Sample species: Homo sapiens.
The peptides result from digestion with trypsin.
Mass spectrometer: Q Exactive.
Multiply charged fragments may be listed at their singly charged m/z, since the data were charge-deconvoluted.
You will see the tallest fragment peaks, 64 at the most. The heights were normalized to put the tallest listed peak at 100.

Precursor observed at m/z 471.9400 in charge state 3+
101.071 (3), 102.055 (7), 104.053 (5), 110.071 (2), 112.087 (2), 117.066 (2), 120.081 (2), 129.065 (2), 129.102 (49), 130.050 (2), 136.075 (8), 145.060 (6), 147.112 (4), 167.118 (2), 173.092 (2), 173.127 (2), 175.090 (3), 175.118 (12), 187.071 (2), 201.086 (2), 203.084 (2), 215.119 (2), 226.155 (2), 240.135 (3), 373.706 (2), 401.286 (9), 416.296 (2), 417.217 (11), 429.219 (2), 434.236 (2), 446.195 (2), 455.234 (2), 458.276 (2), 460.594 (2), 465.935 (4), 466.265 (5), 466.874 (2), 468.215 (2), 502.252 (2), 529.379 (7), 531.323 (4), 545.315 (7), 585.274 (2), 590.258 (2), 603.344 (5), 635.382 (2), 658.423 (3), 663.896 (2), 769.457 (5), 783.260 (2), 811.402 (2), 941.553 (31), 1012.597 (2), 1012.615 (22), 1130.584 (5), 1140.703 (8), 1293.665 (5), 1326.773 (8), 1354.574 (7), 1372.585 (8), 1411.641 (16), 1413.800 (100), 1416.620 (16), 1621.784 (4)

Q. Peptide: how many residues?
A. Number of residues: 12.

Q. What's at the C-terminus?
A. Arginine, i.e. R.

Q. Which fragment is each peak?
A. 102.06 -> immonium E | 112.09 -> immonium R-NH3 | 117.07 -> a2+ | 145.06 -> b2+ | 175.12 -> y1+ | 401.29 -> y3+ | 458.28 -> y7++ | 465.94 -> p-H2O+++ | 466.27 -> p-NH3+++ | 529.38 -> y4+ | 635.38 -> y10++ | 658.42 -> y5+ | 663.90 -> y11++ | 769.46 -> y6-H2O+ | 1012.62 -> y8+ | 1140.70 -> y9+ | 1326.77 -> y11+ | 1413.80 -> p+

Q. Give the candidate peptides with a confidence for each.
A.
1. SGEKPKEEKIIR (99%)

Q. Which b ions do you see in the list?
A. b2.

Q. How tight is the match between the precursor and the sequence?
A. The mass error is -0.4 ppm, as the calculated m/z is 471.9402.